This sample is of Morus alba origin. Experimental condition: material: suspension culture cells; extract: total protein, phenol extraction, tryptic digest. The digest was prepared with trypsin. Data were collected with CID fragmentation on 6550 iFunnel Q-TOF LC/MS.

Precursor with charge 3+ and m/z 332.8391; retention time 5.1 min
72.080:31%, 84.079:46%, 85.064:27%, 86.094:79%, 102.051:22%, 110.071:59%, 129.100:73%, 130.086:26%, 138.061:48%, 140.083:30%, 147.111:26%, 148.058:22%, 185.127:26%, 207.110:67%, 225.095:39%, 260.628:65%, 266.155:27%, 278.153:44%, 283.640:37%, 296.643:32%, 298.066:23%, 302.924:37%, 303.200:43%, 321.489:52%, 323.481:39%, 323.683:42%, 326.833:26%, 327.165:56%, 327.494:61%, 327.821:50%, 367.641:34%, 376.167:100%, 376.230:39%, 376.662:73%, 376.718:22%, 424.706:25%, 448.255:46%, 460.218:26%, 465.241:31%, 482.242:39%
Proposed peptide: HSFANHGVK
Certainty: almost certain, 98%
Calculated mass: 995.4937 Da
Mass error: +1.8 ppm
Share of listed intensity explained: 24%
Bond coverage: 4 of 8
Neutral mass: 995.495 Da
Order not shown by the fragments: H1-S2, F3-H6
Fragment ions:
* 147.11 = y1
* 303.20 = y3
* 225.10 = b2
* 376.17 = b7 2+
* 130.09 = y1-NH3
* 326.83 = prec-H2O 3+
* 327.17 = prec-NH3 3+
* 72.08 = Imm-V
* 110.07 = Imm-H